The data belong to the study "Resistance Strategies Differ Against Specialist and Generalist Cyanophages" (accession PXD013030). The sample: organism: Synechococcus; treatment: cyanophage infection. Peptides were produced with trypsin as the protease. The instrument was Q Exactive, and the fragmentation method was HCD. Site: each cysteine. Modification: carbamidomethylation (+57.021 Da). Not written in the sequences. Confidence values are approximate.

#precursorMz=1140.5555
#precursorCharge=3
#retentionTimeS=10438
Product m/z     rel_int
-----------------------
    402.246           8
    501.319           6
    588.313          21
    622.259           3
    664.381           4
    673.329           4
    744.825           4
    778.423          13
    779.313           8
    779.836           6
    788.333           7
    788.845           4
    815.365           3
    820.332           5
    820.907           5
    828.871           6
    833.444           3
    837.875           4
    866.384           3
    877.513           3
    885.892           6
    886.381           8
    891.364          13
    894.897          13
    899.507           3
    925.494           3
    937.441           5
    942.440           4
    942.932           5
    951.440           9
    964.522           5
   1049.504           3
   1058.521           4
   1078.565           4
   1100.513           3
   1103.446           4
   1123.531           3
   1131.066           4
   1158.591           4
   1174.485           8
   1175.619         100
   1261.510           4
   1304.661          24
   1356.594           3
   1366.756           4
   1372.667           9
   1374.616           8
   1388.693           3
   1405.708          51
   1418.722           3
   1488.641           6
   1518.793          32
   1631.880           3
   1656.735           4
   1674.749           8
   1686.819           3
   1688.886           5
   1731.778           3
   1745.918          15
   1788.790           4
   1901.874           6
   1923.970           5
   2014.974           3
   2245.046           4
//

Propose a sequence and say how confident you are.
- AAEYM(ox)THAPN(deam)ASINSVGGIITEPNSVNYVNLR [90%]
- AAEYMTH(ox)APN(deam)ASINSVGGIITEPNSVNYVNLR [5%]
The site of the modification is ambiguous.

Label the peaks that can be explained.
1175.619  y10
1405.708  y12
1518.793  y13
1304.661  y11
588.313  y10++
1745.918  y16
894.897  b18++
778.423  y6
891.364  b8
951.440  b19++
402.246  y3
1174.485  b11
1674.749  b16
886.381  b18-NH3++
788.333  b15++
779.836  b15-NH3++
885.892  b18-H2O++
1488.641  b14
1901.874  b19
828.871  b16-H2O++
501.319  y4
1688.886  y15
964.522  y8
820.332  b7
942.932  b19-NH3++
1103.446  b10
744.825  b14++
664.381  y5
1788.790  b18
837.875  b16++
2245.046  b22
1078.565  y9
1261.510  b12
1656.735  b16-H2O
942.440  b19-H2O++
1158.591  y10-NH3
1731.778  b17
866.384  b17++
2014.974  b20
1049.504  b21-H2O++
1356.594  b13-H2O
1631.880  y14
1388.693  y12-NH3
622.259  b12-H2O++

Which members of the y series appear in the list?
y3, y4, y5, y6, y8, y9, y10, y11, y12, y13, y14, y15 and y16.

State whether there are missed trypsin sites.
Zero.